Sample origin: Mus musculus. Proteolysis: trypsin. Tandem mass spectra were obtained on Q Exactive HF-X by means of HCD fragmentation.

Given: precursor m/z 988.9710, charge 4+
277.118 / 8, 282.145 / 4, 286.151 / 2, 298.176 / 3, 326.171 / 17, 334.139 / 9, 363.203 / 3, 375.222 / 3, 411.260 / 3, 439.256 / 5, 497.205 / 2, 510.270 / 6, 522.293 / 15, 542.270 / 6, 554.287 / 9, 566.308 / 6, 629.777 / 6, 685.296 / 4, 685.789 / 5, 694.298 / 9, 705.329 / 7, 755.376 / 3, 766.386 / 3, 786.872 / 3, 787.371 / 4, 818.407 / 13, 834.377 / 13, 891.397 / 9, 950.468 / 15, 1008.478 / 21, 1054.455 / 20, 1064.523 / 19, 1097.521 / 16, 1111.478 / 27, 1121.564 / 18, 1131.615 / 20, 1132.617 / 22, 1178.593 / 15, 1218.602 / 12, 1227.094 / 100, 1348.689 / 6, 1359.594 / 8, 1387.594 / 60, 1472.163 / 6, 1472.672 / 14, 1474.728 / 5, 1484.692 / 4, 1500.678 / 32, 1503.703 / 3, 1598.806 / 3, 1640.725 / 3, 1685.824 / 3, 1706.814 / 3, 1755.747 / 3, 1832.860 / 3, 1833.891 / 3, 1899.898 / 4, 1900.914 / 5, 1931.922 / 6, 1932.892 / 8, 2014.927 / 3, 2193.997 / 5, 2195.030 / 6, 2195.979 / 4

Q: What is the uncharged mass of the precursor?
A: With 1.00728 as the proton mass, (m/z − 1.00728) × 4 = 3951.855 Da.

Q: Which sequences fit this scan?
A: ERQQYEGYGFEIPDILDSNTLQTFREWDFDLK
Probability: 99%

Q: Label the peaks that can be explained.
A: 277.118 = int FE | 286.151 = b2 | 326.171 = int IPD | 334.139 = int GFE | 375.222 = y3 | 439.256 = int IPDI | 497.205 = int YGFE | 522.293 = y4 | 542.270 = b4 | 629.777 = b10^2 | 685.296 = b11-H2O^2 | 685.789 = b11-NH3^2 | 694.298 = b11^2 | 705.329 = b5 | 818.407 = y20^3 | 834.377 = b6 | 891.397 = b7 | 950.468 = y15^2 | 1054.455 = b8 | 1064.523 = y17^2 | 1111.478 = b9 | 1178.593 = y19^2 | 1218.602 = y20-NH3^2 | 1227.094 = y20^2 | 1359.594 = a11 | 1387.594 = b11 | 1472.672 = a12 | 1484.692 = y11 | 1500.678 = b12 | 1899.898 = y15 | 1900.914 = y15 isotope | 2014.927 = y16

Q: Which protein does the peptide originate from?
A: Translation machinery-associated protein 16 (Tma16, Q9CR02), residues 120 to 151.

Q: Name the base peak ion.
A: The ion y20^2 gives the peak at m/z 1227.094; it corresponds to the last 20 residues (PDILDSNTLQTFREWDFDLK), charge 2+.

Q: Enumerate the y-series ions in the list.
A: y3, y4, y11, y15, y16, y17, y19 and y20.